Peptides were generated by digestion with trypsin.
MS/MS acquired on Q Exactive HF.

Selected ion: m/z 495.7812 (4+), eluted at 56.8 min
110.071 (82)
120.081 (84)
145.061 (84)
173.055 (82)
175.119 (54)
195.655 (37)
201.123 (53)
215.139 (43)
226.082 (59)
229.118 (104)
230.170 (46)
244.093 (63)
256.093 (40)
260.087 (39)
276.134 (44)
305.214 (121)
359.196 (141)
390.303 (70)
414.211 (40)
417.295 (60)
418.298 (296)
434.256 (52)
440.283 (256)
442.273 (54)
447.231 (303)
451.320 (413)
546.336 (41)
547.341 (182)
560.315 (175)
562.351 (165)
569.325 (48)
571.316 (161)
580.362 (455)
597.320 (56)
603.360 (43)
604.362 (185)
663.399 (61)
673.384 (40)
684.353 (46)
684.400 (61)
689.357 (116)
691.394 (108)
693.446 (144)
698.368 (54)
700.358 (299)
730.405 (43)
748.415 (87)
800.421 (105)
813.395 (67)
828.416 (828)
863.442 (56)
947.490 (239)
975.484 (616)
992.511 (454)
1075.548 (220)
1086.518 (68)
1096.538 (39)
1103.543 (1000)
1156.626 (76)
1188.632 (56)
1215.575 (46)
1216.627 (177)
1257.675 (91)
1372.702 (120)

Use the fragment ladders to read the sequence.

Precursor: m/z 495.7812; charge: 4+; neutral mass: 1979.096 Da.

In the y series, reading runs from the C-terminus and begins at water plus a proton (19.018):
y1 451.320: +432.302 = K(+304.21)
y2 580.362: +129.042 = E
y3 693.446: +113.084 = L/I
Remaining mass between the last y ion and MH+: 1286.66 = residues left unassigned

Reading the b ions from the N-terminus, with a proton (1.007) as the start:
b1 434.256: +433.249 = E with the terminal +304.21
b2 571.316: +137.060 = H
b3 700.358: +129.042 = E
b4 828.416: +128.058 = Q
b5 975.484: +147.068 = F
b6 1103.543: +128.059 = Q
b7 1216.627: +113.084 = L/I

Across the two ladders, b 1216.627 to the complement of y 693.446: 71.04 = A

With a calculated mass of 1979.097 Da, [TMTpro]-EHEQFQLAIEK[TMTpro] is the matched peptide. The masses do not tell L from I, so that choice is not read from the ladders.

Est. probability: 0.99
Ions assigned:
y1 451.320
y2 580.362
y3 693.446
b1 434.256
b2 571.316
b3 700.358
b4 828.416
b5 975.484
b6 1103.543
b7 1216.627
y2-H2O 562.351
b6-NH3 1086.518
a4 800.421
a5 947.490
a6 1075.548
a7 1188.632
internal-QF 276.134
immonium H 110.071
immonium F 120.081
intact tag 305.214